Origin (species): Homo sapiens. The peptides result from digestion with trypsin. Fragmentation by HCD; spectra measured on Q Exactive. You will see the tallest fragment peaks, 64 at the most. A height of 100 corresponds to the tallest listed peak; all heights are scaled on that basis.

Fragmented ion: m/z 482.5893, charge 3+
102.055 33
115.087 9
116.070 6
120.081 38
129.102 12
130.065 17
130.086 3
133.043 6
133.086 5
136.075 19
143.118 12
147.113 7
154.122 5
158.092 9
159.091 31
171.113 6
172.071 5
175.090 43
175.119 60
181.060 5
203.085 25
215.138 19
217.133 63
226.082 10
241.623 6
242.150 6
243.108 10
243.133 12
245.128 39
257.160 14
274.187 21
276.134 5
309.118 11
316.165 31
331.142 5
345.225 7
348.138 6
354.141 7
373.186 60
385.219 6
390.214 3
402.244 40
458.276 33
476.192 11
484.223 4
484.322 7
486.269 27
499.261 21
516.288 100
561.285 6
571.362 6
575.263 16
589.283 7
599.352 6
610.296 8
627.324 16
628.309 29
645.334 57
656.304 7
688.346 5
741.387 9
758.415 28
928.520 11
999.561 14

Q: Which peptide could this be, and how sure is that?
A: VCPFAGILENGAVR
Confidence: almost certain, 99%
Close rivals: -

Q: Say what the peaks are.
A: 102.055 (E immonium), 120.081 (F immonium), 143.118 (int. GI-CO), 158.092 (y1-NH3), 171.113 (int. GI), 172.071 (int. NG), 175.090 (a2), 175.119 (y1), 203.085 (b2), 215.138 (int. LE-CO), 217.133 (int. PF-CO), 242.150 (int. AGI), 243.108 (int. NGA), 243.133 (int. LE), 245.128 (int. PF), 257.160 (y2-NH3), 274.187 (y2), 276.134 (int. FAG), 316.165 (int. PFA), 345.225 (y3), 348.138 (int. CPF), 373.186 (int. PFAG), 385.219 (y4-NH3), 402.244 (y4), 486.269 (int. PFAGI), 499.261 (y5-NH3), 516.288 (y5), 575.263 (b6), 599.352 (int. PFAGIL), 627.324 (y6-H2O), 628.309 (y6-NH3), 645.334 (y6), 688.346 (b7), 741.387 (y7-NH3), 758.415 (y7), 928.520 (y9), 999.561 (y10)

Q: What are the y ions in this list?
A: y1, y2, y3, y4, y5, y6, y7, y9 and y10.

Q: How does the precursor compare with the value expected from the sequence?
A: Calc. m/z 482.5905, error -2.5 ppm.

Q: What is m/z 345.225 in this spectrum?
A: m/z 345.225 is assigned as y3, that is, the last 3 residues (AVR), charge 1+.